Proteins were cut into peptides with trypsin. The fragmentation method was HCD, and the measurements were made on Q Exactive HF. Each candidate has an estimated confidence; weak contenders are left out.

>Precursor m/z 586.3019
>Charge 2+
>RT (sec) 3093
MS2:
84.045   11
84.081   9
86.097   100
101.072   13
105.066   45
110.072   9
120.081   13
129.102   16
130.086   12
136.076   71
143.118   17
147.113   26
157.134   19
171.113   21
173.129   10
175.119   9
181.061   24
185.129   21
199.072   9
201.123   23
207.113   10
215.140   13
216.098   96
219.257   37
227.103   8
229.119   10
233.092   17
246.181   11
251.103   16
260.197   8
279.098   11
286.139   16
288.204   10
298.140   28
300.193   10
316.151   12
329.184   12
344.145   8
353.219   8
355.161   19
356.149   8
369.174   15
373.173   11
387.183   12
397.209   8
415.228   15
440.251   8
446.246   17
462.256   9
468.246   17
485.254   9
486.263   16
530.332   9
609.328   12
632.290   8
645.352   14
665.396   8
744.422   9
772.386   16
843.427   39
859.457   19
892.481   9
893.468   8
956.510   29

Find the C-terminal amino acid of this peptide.
Lysine, symbol K.

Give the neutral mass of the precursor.
1170.589 Da, obtained as 2 × (m/z − 1.00728).

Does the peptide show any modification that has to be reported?
Negative.

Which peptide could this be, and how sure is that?
SQIAYFSEVK (confidence 0.99)

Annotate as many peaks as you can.
84.05: E-H2O immonium
84.08: K-NH3 immonium
86.10: L/I immonium
101.07: Q immonium
120.08: F immonium
129.10: y1-H2O
130.09: y1-NH3
136.08: Y immonium
147.11: y1
199.07: b2-NH3
216.10: b2
246.18: y2
298.14: SEV-H2O internal
316.15: SEV internal
329.18: b3
462.26: y4
609.33: y5
772.39: y6
843.43: y7
956.51: y8

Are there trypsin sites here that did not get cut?
It has none.

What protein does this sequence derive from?
GH07914p (BG:DS00941.11, Q961T9), residues 54 to 63.